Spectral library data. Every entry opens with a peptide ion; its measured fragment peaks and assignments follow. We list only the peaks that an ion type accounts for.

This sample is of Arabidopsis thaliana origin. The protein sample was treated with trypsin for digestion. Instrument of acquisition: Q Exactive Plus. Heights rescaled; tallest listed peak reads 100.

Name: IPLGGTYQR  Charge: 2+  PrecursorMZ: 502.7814
101.071, 8 "imm(Q)"
136.076, 31 "imm(Y)"
143.118, 8 "internal LG-CO"
158.092, 6 "y1-NH3"
171.112, 12 "internal LG"
175.119, 38 "y1"
183.150, 79 "a2"
211.144, 50 "b2"
268.166, 6 "internal PLG"
446.233, 53 "y8++"
624.304, 10 "y5"
681.322, 100 "y6"
794.409, 61 "y7"
891.477, 19 "y8"
Certainty: near certain, 99%

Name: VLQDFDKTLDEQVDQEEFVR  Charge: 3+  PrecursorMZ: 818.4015
101.071, 38 "imm(Q)"
102.055, 9 "imm(E)"
120.080, 21 "imm(F)"
175.119, 41 "y1"
185.165, 100 "a2"
213.160, 43 "b2"
240.098, 9 "internal EQ-H2O"
242.150, 14 "internal LQ"
244.092, 22 "internal QD"
244.128, 30 "internal DK"
245.075, 9 "internal DE"
258.107, 7 "internal EQ"
274.189, 10 "y2"
341.215, 13 "b3"
421.259, 18 "y3"
456.244, 7 "b4"
550.302, 22 "y4"
652.832, 6 "b11++"
661.331, 7 "y5-H2O"
679.337, 28 "y5"
789.383, 6 "y6-H2O"
790.364, 15 "y6-NH3"
807.395, 36 "y6"
905.397, 6 "y7-NH3"
922.431, 96 "y7"
947.470, 10 "b8"
1021.496, 43 "y8"
1056.988, 9 "y17++"
1060.563, 6 "b9"
1112.509, 16 "y18-NH3++"
1132.529, 6 "y9-NH3"
1149.557, 11 "y9"
1175.612, 9 "b10"
1278.585, 9 "y10"
1304.643, 7 "b11"
1393.618, 10 "y11"
Certainty: near certain, 99%

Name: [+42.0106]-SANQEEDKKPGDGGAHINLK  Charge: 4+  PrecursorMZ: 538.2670
101.071, 9 "imm(Q)"
102.055, 20 "a1"
110.071, 21 "imm(H)"
129.103, 100 "y1-H2O"
130.050, 22 "b1"
130.086, 19 "y1-NH3"
147.112, 29 "y1"
183.077, 37 "b2-H2O"
186.086, 18 "internal GGA"
260.196, 9 "y2"
270.109, 8 "internal PGD"
297.120, 8 "b3-H2O"
312.693, 9 "y5++"
322.188, 8 "internal AHI"
360.194, 8 "y11+++"
374.236, 11 "y3"
405.238, 20 "y8++"
487.326, 13 "y4"
603.829, 10 "y12++"
624.383, 7 "y5"
650.665, 11 "y18+++"
667.883, 6 "y13++"
674.338, 8 "y19+++"
674.673, 11 "y19+++ isotope"
809.465, 9 "y8"
854.421, 7 "y16++"
1078.561, 12 "y11"
Certainty: near certain, 99%

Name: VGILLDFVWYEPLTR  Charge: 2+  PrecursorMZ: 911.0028
120.080, 26 "imm(F)"
129.102, 8 "a2"
136.075, 13 "imm(Y)"
143.118, 8 "internal GI-CO"
157.097, 6 "b2"
159.092, 6 "imm(W)"
171.113, 7 "internal GI"
175.119, 20 "y1"
183.149, 4 "internal PL-CO"
199.180, 12 "internal IL-CO"
201.122, 6 "internal LD-CO"
211.143, 5 "internal PL"
227.173, 12 "internal IL"
229.118, 6 "internal LD"
242.185, 5 "a3"
270.180, 77 "b3"
284.196, 26 "internal GIL"
342.203, 19 "internal LLD"
355.271, 25 "a4"
362.167, 7 "internal DFV"
376.186, 5 "internal LDF"
383.261, 32 "b4"
397.277, 14 "internal GILL"
469.272, 13 "y4-NH3"
486.297, 59 "y4"
496.347, 6 "b5"
532.278, 7 "y8++"
611.369, 6 "b6"
615.345, 24 "y5"
758.443, 8 "b7"
778.405, 48 "y6"
964.474, 100 "y7"
1063.563, 45 "y8"
1210.629, 39 "y9"
1325.631, 53 "y10"
1438.742, 36 "y11"
Certainty: near certain, 99%

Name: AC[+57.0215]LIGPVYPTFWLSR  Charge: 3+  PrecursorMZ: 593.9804
120.080, 79 "imm(F)"
136.075, 100 "imm(Y)"
143.118, 11 "internal IG-CO"
158.089, 6 "y1-NH3"
159.092, 11 "imm(W)"
169.133, 11 "internal PV-CO"
171.111, 10 "internal IG"
175.119, 32 "y1"
197.127, 21 "internal PV"
199.105, 6 "internal PT"
201.122, 9 "internal LS"
232.074, 26 "b2"
254.148, 22 "internal GPV"
262.150, 6 "y2"
345.158, 10 "b3"
515.259, 7 "b5"
561.313, 10 "y4"
708.382, 27 "y5"
809.418, 29 "y6"
888.476, 18 "y7-H2O"
906.478, 55 "y7"
Certainty: near certain, 99%

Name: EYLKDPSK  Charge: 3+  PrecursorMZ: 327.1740
102.055, 4 "a1"
129.103, 100 "y1-H2O"
130.086, 14 "y1-NH3"
136.076, 47 "imm(Y)"
147.112, 22 "y1"
157.097, 5 "y3-H2O++"
166.101, 4 "y3++"
185.093, 8 "internal PS"
213.086, 2 "internal DP"
216.134, 9 "y2-H2O"
234.144, 29 "y2"
242.185, 7 "internal LK"
244.128, 11 "internal KD"
265.118, 6 "a2"
275.103, 3 "b2-H2O"
279.153, 5 "y5-NH3++"
287.664, 3 "y5++"
300.120, 2 "internal DPS"
313.186, 8 "y3-H2O"
331.199, 67 "y3"
344.205, 2 "y6++"
357.211, 9 "internal LKD"
388.183, 2 "b3-H2O"
428.217, 4 "y4-H2O"
429.202, 2 "y4-NH3"
446.223, 16 "y4"
520.278, 2 "internal YLKD"
556.302, 2 "y5-H2O"
574.314, 9 "y5"
631.303, 7 "b5-H2O"
Certainty: near certain, 99%